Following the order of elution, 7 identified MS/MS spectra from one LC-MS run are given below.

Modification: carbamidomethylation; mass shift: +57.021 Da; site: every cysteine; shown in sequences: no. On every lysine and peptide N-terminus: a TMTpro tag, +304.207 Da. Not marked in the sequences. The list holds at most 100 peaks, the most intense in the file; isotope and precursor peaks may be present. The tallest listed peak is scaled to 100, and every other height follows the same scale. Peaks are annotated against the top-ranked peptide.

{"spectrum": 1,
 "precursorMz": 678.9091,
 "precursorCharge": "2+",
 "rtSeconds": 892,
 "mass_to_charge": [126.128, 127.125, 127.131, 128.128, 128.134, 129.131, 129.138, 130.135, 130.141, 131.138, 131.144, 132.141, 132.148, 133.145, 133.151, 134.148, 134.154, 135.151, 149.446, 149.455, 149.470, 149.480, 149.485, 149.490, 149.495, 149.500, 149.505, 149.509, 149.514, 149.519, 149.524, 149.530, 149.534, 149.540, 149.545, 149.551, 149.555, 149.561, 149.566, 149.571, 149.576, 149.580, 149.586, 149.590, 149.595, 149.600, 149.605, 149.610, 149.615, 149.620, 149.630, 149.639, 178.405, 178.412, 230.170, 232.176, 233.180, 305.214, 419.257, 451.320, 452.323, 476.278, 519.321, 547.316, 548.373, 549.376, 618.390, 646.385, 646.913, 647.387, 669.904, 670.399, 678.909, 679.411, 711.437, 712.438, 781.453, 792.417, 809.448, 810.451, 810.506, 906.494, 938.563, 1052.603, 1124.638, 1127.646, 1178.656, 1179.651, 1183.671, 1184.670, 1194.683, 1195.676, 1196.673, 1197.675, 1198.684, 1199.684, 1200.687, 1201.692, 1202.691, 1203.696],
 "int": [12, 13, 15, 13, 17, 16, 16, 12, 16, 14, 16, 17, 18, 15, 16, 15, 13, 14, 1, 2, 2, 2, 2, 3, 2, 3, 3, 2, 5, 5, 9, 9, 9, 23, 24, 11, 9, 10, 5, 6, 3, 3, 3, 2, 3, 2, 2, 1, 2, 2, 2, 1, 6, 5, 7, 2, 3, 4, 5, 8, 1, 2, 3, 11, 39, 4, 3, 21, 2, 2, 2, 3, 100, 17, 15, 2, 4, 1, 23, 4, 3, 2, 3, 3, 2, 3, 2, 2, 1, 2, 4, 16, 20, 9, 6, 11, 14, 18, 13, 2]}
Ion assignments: 451.320 = y1 +K, 548.373 = y2 +P, 711.437 = y3 +Y, 810.506 = y4 +V, 938.563 = y6 +GA, 419.257 = b1 +N, 476.278 = b2 +G, 547.316 = b3 +A, 646.385 = b4 +V, 809.448 = b5 +Y, 906.494 = b6 +P, 792.417 = b5-NH3, 519.321 = a3, 618.390 = a4, 781.453 = a5, 669.904 = p-H2O 2+, 670.399 = p-NH3 2+, 678.909 = p 2+, 305.214 = intact tag, 126.128 = tag reporter, 127.125 = tag reporter, 127.131 = tag reporter, 128.128 = tag reporter, 128.134 = tag reporter, 129.131 = tag reporter, 129.138 = tag reporter, 130.135 = tag reporter, 130.141 = tag reporter, 131.138 = tag reporter, 131.144 = tag reporter, 132.141 = tag reporter, 132.148 = tag reporter, 133.145 = tag reporter, 133.151 = tag reporter, 134.148 = tag reporter, 134.154 = tag reporter, 135.151 = tag reporter, 452.323 = y1 isotope, 549.376 = y2 isotope, 647.387 = b4 isotope, 679.411 = p 2+ isotope, 712.438 = y3 isotope, 810.451 = b5 isotope
Sequence: NGAVYPK
Confidence: 99%
Source protein: Galactose mutarotase (GALM, Q96C23)

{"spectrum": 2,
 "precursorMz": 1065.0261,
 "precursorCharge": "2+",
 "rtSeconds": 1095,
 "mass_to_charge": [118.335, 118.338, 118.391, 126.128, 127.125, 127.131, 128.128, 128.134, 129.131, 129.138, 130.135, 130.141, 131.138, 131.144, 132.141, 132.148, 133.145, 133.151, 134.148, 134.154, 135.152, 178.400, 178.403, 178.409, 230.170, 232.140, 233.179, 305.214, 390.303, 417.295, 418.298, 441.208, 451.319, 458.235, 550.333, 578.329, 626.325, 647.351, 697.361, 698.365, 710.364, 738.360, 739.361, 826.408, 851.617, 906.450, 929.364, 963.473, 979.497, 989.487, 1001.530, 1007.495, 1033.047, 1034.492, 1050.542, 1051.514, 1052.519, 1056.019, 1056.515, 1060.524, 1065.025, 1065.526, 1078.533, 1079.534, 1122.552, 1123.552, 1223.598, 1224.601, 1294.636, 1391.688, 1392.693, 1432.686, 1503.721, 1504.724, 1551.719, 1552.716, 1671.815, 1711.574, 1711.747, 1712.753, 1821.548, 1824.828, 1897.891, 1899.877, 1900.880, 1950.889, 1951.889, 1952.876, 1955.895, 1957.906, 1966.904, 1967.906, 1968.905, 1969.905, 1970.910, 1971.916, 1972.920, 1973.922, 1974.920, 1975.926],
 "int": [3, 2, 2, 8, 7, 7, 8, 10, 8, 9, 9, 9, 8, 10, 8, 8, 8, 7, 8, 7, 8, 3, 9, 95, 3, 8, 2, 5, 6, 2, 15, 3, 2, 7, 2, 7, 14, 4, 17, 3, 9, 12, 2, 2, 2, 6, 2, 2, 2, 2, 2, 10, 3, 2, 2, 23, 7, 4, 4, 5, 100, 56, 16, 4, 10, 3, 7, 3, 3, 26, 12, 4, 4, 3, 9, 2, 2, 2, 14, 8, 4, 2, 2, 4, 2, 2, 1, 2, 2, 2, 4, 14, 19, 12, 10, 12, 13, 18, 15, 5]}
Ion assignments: 232.140 = y2 +GR, 458.235 = y4 +PE, 626.325 = y6 +PA, 697.361 = y7 +A, 826.408 = y8 +E, 1051.514 = y10 +PQ, 1122.552 = y11 +A, 1223.598 = y12 +T, 1294.636 = y13 +A, 1391.688 = y14 +P, 1551.719 = y15 +C, 1711.747 = y16 +C, 418.298 = b1 +L, 578.329 = b2 +C, 738.360 = b3 +C, 906.450 = b5 +PA, 1007.495 = b6 +T, 1078.533 = b7 +A, 1432.686 = b10 +PQE, 1503.721 = b11 +A, 1671.815 = b13 +PA, 441.208 = y4-NH3, 1034.492 = y10-NH3, 989.487 = b6-H2O, 1060.524 = b7-H2O, 390.303 = a1, 550.333 = a2, 710.364 = a3, 979.497 = a6, 1050.542 = a7, 1056.019 = p-H2O 2+, 1065.025 = p 2+, 305.214 = intact tag, 126.128 = tag reporter, 127.125 = tag reporter, 127.131 = tag reporter, 128.128 = tag reporter, 128.134 = tag reporter, 129.131 = tag reporter, 129.138 = tag reporter, 130.135 = tag reporter, 130.141 = tag reporter, 131.138 = tag reporter, 131.144 = tag reporter, 132.141 = tag reporter, 132.148 = tag reporter, 133.145 = tag reporter, 133.151 = tag reporter, 134.148 = tag reporter, 134.154 = tag reporter, 135.152 = tag reporter, 698.365 = y7 isotope, 739.361 = b3 isotope, 1052.519 = y10 isotope, 1056.515 = p-H2O 2+ isotope, 1065.526 = p 2+ isotope, 1079.534 = b7 isotope, 1123.552 = y11 isotope, 1224.601 = y12 isotope, 1392.693 = y14 isotope, 1504.724 = b11 isotope, 1552.716 = y15 isotope, 1712.753 = y16 isotope
Sequence: LCCPATAPQEAPAPEGR
Confidence: 99%
Source protein: Zinc finger protein 428 (ZNF428, Q96B54)

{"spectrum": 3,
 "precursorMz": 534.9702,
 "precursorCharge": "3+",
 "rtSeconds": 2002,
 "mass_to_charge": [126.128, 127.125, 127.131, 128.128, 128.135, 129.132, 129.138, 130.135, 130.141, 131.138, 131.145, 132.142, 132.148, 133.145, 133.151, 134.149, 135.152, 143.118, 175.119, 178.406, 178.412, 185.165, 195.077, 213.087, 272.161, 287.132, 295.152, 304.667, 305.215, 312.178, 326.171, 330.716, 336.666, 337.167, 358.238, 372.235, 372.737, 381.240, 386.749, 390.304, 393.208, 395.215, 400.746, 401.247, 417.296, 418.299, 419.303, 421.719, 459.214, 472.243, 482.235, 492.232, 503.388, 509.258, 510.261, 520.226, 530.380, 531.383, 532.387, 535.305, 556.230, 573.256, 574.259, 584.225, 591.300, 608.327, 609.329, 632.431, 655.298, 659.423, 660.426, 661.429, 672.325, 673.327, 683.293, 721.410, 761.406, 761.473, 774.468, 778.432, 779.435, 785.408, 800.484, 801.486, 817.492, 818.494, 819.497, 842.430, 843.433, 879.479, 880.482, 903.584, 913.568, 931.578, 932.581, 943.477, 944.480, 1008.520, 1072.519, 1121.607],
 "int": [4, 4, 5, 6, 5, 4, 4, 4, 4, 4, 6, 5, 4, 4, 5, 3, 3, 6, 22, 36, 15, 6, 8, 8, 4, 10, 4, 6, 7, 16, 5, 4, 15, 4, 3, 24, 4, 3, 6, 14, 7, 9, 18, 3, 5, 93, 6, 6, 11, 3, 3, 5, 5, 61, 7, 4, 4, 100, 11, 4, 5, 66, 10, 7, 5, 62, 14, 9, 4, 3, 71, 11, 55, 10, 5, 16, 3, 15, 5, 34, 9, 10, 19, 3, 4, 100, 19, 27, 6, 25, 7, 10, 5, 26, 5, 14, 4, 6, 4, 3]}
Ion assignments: 175.119 = y1 +R, 312.178 = y2 +H, 459.214 = y3 +M(+15.99), 573.256 = y4 +N, 287.132 = y4 2+, 672.325 = y5 +V, 336.666 = y5 2+, 785.408 = y6 +L, 393.208 = y6 2+, 842.430 = y7 +G, 421.719 = y7 2+, 943.477 = y8 +T, 472.243 = y8 2+, 1072.519 = y9 +E, 418.299 = b1 +L, 531.383 = b2 +L, 660.426 = b3 +E, 761.473 = b4 +T, 818.494 = b5 +G, 931.578 = b6 +L, 295.152 = y2-NH3, 395.215 = y3-CH4SO, 509.258 = y4-CH4SO, 556.230 = y4-NH3, 608.327 = y5-CH4SO, 655.298 = y5-NH3, 304.667 = y5-CH4SO 2+, 721.410 = y6-CH4SO, 778.432 = y7-CH4SO, 879.479 = y8-CH4SO, 1008.520 = y9-CH4SO, 1121.607 = y10-CH4SO, 800.484 = b5-H2O, 913.568 = b6-H2O, 390.304 = a1, 503.388 = a2, 632.431 = a3, 903.584 = a6, 272.161 = internal-TGL, 305.215 = intact tag, 126.128 = tag reporter, 127.125 = tag reporter, 127.131 = tag reporter, 128.128 = tag reporter, 128.135 = tag reporter, 129.132 = tag reporter, 129.138 = tag reporter, 130.135 = tag reporter, 130.141 = tag reporter, 131.138 = tag reporter, 131.145 = tag reporter, 132.142 = tag reporter, 132.148 = tag reporter, 133.145 = tag reporter, 133.151 = tag reporter, 134.149 = tag reporter, 135.152 = tag reporter, 337.167 = y5 2+ isotope, 419.303 = b1 isotope, 510.261 = y4-CH4SO isotope, 532.387 = b2 isotope, 574.259 = y4 isotope, 609.329 = y5-CH4SO isotope, 661.429 = b3 isotope, 673.327 = y5 isotope, 779.435 = y7-CH4SO isotope, 801.486 = b5-H2O isotope, 819.497 = b5 isotope, 843.433 = y7 isotope, 880.482 = y8-CH4SO isotope, 932.581 = b6 isotope, 944.480 = y8 isotope
Sequence: LLETGLVNM(+15.99)HR
Confidence: 99%
Source protein: Protein MON2 homolog (MON2, Q7Z3U7)

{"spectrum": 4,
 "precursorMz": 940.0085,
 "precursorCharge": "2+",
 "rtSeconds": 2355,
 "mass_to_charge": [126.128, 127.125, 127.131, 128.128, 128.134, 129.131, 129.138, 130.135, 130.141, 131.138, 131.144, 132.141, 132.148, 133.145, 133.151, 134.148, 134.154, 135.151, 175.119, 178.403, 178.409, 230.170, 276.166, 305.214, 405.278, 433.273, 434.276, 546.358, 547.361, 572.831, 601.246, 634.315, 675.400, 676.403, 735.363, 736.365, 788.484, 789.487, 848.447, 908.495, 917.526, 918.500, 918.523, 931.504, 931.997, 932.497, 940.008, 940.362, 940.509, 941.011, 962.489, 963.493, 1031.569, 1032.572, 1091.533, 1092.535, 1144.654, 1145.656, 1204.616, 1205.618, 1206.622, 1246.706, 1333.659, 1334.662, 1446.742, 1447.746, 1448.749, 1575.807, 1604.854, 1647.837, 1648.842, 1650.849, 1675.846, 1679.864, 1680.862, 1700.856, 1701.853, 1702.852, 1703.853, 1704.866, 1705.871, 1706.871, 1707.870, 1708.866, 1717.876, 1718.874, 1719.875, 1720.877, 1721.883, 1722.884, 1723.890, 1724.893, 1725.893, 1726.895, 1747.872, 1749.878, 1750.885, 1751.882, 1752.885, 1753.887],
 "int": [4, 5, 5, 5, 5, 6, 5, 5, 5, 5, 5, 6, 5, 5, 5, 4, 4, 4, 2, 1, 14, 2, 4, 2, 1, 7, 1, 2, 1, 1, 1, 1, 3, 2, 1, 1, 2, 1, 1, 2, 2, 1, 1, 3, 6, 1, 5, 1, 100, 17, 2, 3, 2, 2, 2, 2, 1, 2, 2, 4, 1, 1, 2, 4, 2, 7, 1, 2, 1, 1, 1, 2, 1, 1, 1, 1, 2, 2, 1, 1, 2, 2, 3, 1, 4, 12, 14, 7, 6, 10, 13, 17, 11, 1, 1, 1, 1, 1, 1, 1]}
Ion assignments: 175.119 = y1 +R, 276.166 = y2 +T, 634.315 = y5 +TQE, 735.363 = y6 +T, 848.447 = y7 +L, 962.489 = y8 +N, 1091.533 = y9 +E, 1204.616 = y10 +L, 1333.659 = y11 +E, 1446.742 = y12 +L, 433.273 = b1 +Q, 546.358 = b2 +L, 675.400 = b3 +E, 788.484 = b4 +L, 917.526 = b5 +E, 1031.569 = b6 +N, 1144.654 = b7 +L, 405.278 = a1, 940.008 = p 2+, 305.214 = intact tag, 126.128 = tag reporter, 127.125 = tag reporter, 127.131 = tag reporter, 128.128 = tag reporter, 128.134 = tag reporter, 129.131 = tag reporter, 129.138 = tag reporter, 130.135 = tag reporter, 130.141 = tag reporter, 131.138 = tag reporter, 131.144 = tag reporter, 132.141 = tag reporter, 132.148 = tag reporter, 133.145 = tag reporter, 133.151 = tag reporter, 134.148 = tag reporter, 134.154 = tag reporter, 135.151 = tag reporter, 434.276 = b1 isotope, 547.361 = b2 isotope, 676.403 = b3 isotope, 736.365 = y6 isotope, 789.487 = b4 isotope, 918.523 = b5 isotope, 963.493 = y8 isotope, 1032.572 = b6 isotope, 1092.535 = y9 isotope
Sequence: QLELENLTTQETR
Confidence: 99%
Source protein: Tyrosine-protein phosphatase non-receptor type 1 (PTPN1, P18031)

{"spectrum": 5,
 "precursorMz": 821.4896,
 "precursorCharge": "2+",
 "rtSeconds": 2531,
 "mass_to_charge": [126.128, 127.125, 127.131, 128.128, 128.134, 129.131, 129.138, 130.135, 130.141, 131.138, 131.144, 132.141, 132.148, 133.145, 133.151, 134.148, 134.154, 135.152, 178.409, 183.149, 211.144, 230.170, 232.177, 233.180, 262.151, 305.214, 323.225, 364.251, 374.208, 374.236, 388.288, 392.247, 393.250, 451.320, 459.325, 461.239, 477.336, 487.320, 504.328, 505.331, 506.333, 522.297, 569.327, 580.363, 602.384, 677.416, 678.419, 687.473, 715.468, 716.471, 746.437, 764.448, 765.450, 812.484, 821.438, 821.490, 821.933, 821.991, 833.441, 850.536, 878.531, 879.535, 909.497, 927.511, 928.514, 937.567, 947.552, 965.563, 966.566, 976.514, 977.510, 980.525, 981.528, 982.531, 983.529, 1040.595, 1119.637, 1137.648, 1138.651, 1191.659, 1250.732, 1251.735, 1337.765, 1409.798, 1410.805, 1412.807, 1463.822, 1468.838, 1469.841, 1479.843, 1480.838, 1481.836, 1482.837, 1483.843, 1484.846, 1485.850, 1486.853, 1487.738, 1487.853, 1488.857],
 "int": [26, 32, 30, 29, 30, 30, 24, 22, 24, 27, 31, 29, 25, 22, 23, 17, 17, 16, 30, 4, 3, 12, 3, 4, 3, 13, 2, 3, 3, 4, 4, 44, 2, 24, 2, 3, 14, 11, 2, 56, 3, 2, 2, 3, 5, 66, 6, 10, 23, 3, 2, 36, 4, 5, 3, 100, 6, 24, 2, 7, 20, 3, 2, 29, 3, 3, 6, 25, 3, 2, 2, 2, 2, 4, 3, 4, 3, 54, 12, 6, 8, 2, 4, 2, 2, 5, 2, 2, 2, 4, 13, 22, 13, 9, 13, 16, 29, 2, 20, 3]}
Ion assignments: 451.320 = y1 +K, 580.363 = y2 +E, 677.416 = y3 +P, 764.448 = y4 +S, 927.511 = y5 +Y, 1040.595 = y6 +I, 1137.648 = y7 +P, 569.327 = y7 2+, 1250.732 = y8 +L, 392.247 = b1 +S, 505.331 = b2 +L, 602.384 = b3 +P, 715.468 = b4 +I, 878.531 = b5 +Y, 965.563 = b6 +S, 1191.659 = b8 +PE, 746.437 = y4-H2O, 909.497 = y5-H2O, 1119.637 = y7-H2O, 487.320 = b2-H2O, 947.552 = b6-H2O, 364.251 = a1, 477.336 = a2, 687.473 = a4, 850.536 = a5, 937.567 = a6, 812.484 = p-H2O 2+, 821.490 = p 2+, 183.149 = internal-LP-CO, 211.144 = internal-LP, 374.208 = internal-PIY, 461.239 = internal-PIYS, 305.214 = intact tag, 126.128 = tag reporter, 127.125 = tag reporter, 127.131 = tag reporter, 128.128 = tag reporter, 128.134 = tag reporter, 129.131 = tag reporter, 129.138 = tag reporter, 130.135 = tag reporter, 130.141 = tag reporter, 131.138 = tag reporter, 131.144 = tag reporter, 132.141 = tag reporter, 132.148 = tag reporter, 133.145 = tag reporter, 133.151 = tag reporter, 134.148 = tag reporter, 134.154 = tag reporter, 135.152 = tag reporter, 393.250 = b1 isotope, 506.333 = b2 isotope, 678.419 = y3 isotope, 716.471 = b4 isotope, 765.450 = y4 isotope, 821.991 = p 2+ isotope, 879.535 = b5 isotope, 928.514 = y5 isotope, 966.566 = b6 isotope, 1138.651 = y7 isotope, 1251.735 = y8 isotope
Sequence: SLPIYSPEK
Confidence: 99%
Source protein: Unconventional myosin-Ib (MYO1B, O43795)

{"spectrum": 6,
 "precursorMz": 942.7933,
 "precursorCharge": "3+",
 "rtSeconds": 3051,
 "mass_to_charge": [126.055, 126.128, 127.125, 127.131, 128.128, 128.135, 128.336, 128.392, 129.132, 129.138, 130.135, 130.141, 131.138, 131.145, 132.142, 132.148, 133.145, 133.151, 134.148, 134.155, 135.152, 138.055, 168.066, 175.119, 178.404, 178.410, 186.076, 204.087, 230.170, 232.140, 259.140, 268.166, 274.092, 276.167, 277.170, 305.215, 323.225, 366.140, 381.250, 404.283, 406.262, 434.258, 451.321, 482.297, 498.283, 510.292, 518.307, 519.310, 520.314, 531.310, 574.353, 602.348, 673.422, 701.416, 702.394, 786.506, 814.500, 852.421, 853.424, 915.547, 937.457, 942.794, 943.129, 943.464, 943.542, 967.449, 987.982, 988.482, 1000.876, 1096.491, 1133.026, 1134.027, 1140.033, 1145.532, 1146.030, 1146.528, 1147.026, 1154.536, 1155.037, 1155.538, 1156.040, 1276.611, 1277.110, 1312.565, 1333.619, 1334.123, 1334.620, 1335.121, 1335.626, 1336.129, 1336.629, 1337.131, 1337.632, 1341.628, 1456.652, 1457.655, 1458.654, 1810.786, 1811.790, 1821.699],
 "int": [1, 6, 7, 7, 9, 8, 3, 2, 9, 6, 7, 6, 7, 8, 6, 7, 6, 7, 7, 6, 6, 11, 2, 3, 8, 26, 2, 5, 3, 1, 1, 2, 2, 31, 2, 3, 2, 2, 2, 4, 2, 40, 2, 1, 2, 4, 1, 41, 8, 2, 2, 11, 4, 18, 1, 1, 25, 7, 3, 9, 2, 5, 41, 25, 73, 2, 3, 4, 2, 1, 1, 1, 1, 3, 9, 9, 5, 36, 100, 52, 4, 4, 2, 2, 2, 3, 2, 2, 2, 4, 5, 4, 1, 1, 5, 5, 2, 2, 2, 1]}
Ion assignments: 175.119 = y1 +R, 276.167 = y2 +T, 852.421 = y7, 967.449 = y8 +D, 1096.491 = y9 +E, 1312.565 = y11 +SE, 1810.786 = y15, 1154.536 = y19 2+, 404.283 = b1 +V, 519.310 = b2 +D, 987.982 = b14 2+, 259.140 = y2-NH3, 1145.532 = y19-H2O 2+, 1146.030 = y19-NH3 2+, 942.794 = p 3+, 498.283 = internal-PPFR, 305.215 = intact tag, 126.128 = tag reporter, 127.125 = tag reporter, 127.131 = tag reporter, 128.128 = tag reporter, 128.135 = tag reporter, 129.132 = tag reporter, 129.138 = tag reporter, 130.135 = tag reporter, 130.141 = tag reporter, 131.138 = tag reporter, 131.145 = tag reporter, 132.142 = tag reporter, 132.148 = tag reporter, 133.145 = tag reporter, 133.151 = tag reporter, 134.148 = tag reporter, 134.155 = tag reporter, 135.152 = tag reporter, 277.170 = y2 isotope, 520.314 = b2 isotope, 853.424 = y7 isotope, 988.482 = b14 2+ isotope, 1146.528 = y19-NH3 2+ isotope, 1147.026 = y19-NH3 2+ 2nd isotope, 1811.790 = y15 isotope
Sequence: VDPPFRPCLQSEEDVSQFDTR
Confidence: 99%
Source protein: Ribosomal protein S6 kinase beta-2 (RPS6KB2, Q9UBS0)

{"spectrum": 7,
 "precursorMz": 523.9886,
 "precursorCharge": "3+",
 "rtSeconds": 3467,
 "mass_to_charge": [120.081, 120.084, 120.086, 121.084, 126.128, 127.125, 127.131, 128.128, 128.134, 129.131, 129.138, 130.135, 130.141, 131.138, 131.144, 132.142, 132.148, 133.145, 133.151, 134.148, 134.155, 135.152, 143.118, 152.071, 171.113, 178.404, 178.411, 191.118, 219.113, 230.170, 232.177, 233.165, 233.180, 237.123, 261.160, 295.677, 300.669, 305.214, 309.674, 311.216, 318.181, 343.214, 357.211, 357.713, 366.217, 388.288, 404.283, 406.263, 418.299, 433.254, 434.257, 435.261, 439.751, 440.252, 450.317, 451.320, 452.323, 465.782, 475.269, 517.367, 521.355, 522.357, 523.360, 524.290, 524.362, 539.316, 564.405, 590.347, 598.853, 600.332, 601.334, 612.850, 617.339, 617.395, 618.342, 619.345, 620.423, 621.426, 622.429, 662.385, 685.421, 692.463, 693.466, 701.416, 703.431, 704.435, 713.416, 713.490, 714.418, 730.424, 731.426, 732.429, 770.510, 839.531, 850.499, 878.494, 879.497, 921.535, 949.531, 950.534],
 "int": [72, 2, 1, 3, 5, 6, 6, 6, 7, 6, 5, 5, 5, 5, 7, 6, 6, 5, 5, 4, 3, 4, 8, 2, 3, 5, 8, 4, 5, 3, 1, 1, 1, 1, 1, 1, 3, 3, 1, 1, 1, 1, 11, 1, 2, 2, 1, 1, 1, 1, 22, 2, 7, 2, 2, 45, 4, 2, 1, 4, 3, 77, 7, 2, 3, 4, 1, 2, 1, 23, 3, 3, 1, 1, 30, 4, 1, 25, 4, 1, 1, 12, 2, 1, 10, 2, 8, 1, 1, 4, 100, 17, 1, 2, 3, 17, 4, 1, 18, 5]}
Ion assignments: 451.320 = y1 +K, 522.357 = y2 +A, 621.426 = y3 +V, 311.216 = y3 2+, 692.463 = y4 +A, 839.531 = y5 +F, 434.257 = b1 +E, 618.342 = b3 +PS, 731.426 = b4 +L, 878.494 = b5 +F, 949.531 = b6 +A, 600.332 = b3-H2O, 713.416 = b4-H2O, 406.263 = a1, 590.347 = a3, 703.431 = a4, 850.499 = a5, 921.535 = a6, 143.118 = internal-AV-CO, 171.113 = internal-AV, 191.118 = internal-FA-CO, 219.113 = internal-FA, 233.165 = internal-LF-CO, 261.160 = internal-LF, 318.181 = internal-FAV, 120.081 = immonium F, 305.214 = intact tag, 126.128 = tag reporter, 127.125 = tag reporter, 127.131 = tag reporter, 128.128 = tag reporter, 128.134 = tag reporter, 129.131 = tag reporter, 129.138 = tag reporter, 130.135 = tag reporter, 130.141 = tag reporter, 131.138 = tag reporter, 131.144 = tag reporter, 132.142 = tag reporter, 132.148 = tag reporter, 133.145 = tag reporter, 133.151 = tag reporter, 134.148 = tag reporter, 134.155 = tag reporter, 135.152 = tag reporter, 121.084 = immonium F isotope, 435.261 = b1 isotope, 452.323 = y1 isotope, 523.360 = y2 isotope, 524.362 = y2 2nd isotope, 601.334 = b3-H2O isotope, 619.345 = b3 isotope, 622.429 = y3 isotope, 693.466 = y4 isotope, 704.435 = a4 isotope, 714.418 = b4-H2O isotope, 732.429 = b4 isotope, 879.497 = b5 isotope, 950.534 = b6 isotope
Sequence: EPSLFAVAK
Confidence: 99%
Source protein: Protein MON2 homolog (MON2, Q7Z3U7)

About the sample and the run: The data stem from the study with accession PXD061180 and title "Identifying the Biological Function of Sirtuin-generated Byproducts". Organism of origin: Homo sapiens. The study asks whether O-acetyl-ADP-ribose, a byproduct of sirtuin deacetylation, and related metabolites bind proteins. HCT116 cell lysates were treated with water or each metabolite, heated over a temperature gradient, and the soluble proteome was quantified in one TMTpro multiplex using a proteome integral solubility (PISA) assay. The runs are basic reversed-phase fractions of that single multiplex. Conditions of this sample: strain: HCT116; material: cell lysate; extract: soluble fraction after 48-58 °C heat gradient; multiplexed treatments: water control, O-acetyl-ADP-ribose, ADP-ribose, nicotinamide, NAD, AMP (1 mM each). The peptides come from proteins digested with trypsin. Acquisition: HCD on Orbitrap Fusion Lumos.